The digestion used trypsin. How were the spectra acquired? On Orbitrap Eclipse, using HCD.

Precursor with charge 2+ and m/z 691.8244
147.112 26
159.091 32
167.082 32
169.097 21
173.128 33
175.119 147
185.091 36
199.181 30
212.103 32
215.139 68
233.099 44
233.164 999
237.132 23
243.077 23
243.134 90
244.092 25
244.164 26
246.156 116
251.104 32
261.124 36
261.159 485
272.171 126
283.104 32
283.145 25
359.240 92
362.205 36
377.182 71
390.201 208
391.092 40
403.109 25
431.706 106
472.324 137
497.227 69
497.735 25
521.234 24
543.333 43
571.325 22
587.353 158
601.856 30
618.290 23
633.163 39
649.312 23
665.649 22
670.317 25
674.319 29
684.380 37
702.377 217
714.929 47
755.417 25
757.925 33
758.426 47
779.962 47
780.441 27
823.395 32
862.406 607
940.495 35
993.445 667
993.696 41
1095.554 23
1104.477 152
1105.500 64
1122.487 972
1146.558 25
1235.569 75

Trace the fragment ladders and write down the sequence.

The precursor is at m/z 691.8244, its charge is 2+, and its neutral mass is 1381.634 Da.

y series | from C-terminus | start H2O + H+ (19.018):
y1 175.119: +156.101 = R
y2 246.156: +71.037 = A
y3 359.240: +113.084 = L/I
y4 472.324: +113.084 = L/I
y5 587.353: +115.029 = D
y6 702.377: +115.024 = D
y7 862.406: +160.029 = C(+57.02)
y8 993.445: +131.039 = M
y9 1122.487: +129.042 = E
y10 1235.569: +113.082 = L/I
Final y -> MH+: 147.07 = F

b-ion series, N-terminus onward, starting at 1.007 (a proton):
b2 261.159: +260.152 = a gap that could be F + L/I
b3 390.201: +129.042 = E

Answer: the peptide is FLEMC[Carbamidomethyl]DDLLAR, with calculated mass 1381.637 Da. Telling L from I takes more than these masses.

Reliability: confident
Interpreted peaks: 175.12 = y1+; 215.14 = LE-CO internal; 233.16 = a2+; 243.13 = LE internal; 246.16 = y2+; 261.16 = b2+; 359.24 = y3+; 362.21 = a3+; 390.20 = b3+; 391.09 = C[Carbamidomethyl]DD internal; 431.71 = y7++; 472.32 = y4+; 497.23 = y8++; 587.35 = y5+; 618.29 = y10++; 702.38 = y6+; 862.41 = y7+; 993.45 = y8+; 1104.48 = y9-H2O+; 1122.49 = y9+; 1235.57 = y10+